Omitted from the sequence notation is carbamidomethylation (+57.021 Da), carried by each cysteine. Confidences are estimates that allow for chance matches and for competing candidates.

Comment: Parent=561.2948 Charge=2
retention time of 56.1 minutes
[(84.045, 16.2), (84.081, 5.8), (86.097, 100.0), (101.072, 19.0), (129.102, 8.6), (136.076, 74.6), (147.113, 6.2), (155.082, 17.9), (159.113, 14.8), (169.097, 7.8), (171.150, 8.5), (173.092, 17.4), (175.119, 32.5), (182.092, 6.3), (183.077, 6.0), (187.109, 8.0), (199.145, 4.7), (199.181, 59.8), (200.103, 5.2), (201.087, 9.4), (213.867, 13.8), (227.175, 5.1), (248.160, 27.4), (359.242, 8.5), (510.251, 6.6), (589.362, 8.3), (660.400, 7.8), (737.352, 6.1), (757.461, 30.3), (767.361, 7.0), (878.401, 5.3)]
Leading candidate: LIQAADFDTK (very high, 99%)
Elemental formula: C50H80N12O17; Calculated mass: 1120.5764 Da; Backbone bonds with an ion: 5 of 9; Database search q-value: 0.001; Observed mass: 1120.575 Da
What each peak is: 84.05 imm Q-17, 84.08 imm K-17, 86.10 imm L/I, 101.07 imm Q, 129.10 y1-18, 147.11 y1, 199.18 a2, 227.18 b2, 248.16 y2, 510.25 y4, 767.36 y7, 878.40 y8-17

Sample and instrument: Material from Microbacterium sp. LEw-1055 was analysed. The sample: strain: Viu22. The proteins underwent trypsin digestion. The data come from Q Exactive HF.